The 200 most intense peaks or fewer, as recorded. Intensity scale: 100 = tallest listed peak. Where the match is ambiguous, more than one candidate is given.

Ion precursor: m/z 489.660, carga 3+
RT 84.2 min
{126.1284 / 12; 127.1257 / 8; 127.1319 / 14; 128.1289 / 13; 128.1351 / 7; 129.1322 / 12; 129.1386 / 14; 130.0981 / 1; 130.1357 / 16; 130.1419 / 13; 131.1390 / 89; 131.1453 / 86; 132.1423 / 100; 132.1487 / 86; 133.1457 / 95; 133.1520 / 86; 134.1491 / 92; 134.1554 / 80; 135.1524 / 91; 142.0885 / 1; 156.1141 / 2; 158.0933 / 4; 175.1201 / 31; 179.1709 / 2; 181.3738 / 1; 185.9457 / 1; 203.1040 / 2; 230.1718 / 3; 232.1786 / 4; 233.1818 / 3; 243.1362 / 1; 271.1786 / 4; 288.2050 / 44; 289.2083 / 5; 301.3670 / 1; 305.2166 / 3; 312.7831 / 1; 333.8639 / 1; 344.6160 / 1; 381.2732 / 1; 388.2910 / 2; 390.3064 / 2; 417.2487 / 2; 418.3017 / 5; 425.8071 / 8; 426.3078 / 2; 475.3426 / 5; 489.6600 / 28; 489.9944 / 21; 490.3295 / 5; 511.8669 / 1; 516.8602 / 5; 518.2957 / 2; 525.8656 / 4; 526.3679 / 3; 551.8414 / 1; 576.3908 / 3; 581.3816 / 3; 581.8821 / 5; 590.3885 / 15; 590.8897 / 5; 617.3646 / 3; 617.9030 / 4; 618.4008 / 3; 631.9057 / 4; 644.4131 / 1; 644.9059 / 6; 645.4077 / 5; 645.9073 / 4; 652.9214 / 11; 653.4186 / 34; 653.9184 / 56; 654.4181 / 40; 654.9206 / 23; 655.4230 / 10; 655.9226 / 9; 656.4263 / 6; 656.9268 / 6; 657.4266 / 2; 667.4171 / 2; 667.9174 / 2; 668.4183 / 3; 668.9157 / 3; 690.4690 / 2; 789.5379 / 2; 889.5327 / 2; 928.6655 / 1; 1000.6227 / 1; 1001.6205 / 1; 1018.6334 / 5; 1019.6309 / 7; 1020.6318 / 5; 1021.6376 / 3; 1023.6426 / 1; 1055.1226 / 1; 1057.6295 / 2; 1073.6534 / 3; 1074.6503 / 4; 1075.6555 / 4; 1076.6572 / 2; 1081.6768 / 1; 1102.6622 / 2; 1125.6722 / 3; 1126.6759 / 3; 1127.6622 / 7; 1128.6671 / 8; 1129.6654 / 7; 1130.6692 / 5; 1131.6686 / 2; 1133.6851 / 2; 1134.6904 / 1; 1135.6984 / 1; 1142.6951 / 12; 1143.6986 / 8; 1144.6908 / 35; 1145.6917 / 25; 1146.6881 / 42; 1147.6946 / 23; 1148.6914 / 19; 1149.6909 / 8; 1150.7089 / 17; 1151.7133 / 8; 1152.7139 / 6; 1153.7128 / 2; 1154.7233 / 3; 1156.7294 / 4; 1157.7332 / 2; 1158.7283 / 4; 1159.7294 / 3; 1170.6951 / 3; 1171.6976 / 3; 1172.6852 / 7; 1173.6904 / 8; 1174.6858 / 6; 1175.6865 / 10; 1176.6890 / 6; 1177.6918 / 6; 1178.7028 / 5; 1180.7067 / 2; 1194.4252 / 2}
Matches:
- (tmtpro)-LK(tmtpro)VTELR 0.85
- (tmtpro)-IK(tmtpro)VTELR 0.15
Leucine and isoleucine cannot be told apart here.
Molecular formula: C54[13C]14H121N13[15N]4O17
Theoretical neutral mass: 1465.9477 Da
Cleavages seen: 6 of 6
Neutral mass: 1465.958 Da
Stretches of unproven order: none
Peak assignments for the leading candidate:
| m/z | ion |
|---|---|
| 126.1284 | tag reporter |
| 127.1257 | tag reporter |
| 127.1319 | tag reporter |
| 128.1289 | tag reporter |
| 128.1351 | tag reporter |
| 129.1322 | tag reporter |
| 129.1386 | tag reporter |
| 130.1357 | tag reporter |
| 130.1419 | tag reporter |
| 131.1390 | tag reporter |
| 131.1453 | tag reporter |
| 132.1423 | tag reporter |
| 132.1487 | tag reporter |
| 133.1457 | tag reporter |
| 133.1520 | tag reporter |
| 134.1491 | tag reporter |
| 134.1554 | tag reporter |
| 135.1524 | tag reporter |
| 158.0933 | y1-NH3 |
| 175.1201 | y1 |
| 271.1786 | y2-NH3 |
| 288.2050 | y2 |
| 289.2083 | y2 13C |
| 305.2166 | cleaved tag |
| 390.3064 | a1 |
| 417.2487 | y3 |
| 418.3017 | b1 |
| 425.8071 | b2^2+ |
| 426.3078 | b2^2+ 13C |
| 475.3426 | b3^2+ |
| 489.6600 | precursor^3+ |
| 489.9944 | precursor^3+ 13C |
| 490.3295 | precursor^3+ 13C2 |
| 516.8602 | b4-H2O^2+ |
| 518.2957 | y4 |
| 525.8656 | b4^2+ |
| 526.3679 | b4^2+ 13C |
| 581.3816 | b5-H2O^2+ |
| 590.3885 | b5^2+ |
| 590.8897 | b5^2+ 13C |
| 617.3646 | y5 |

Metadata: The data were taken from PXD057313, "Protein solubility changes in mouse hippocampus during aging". Sample origin: Mus musculus. Conditions of this sample: run type: fraction series; material: hippocampus; fraction: 20. Protease for the digest: trypsin. Recorded with HCD fragmentation (instrument: Orbitrap Exploris 480).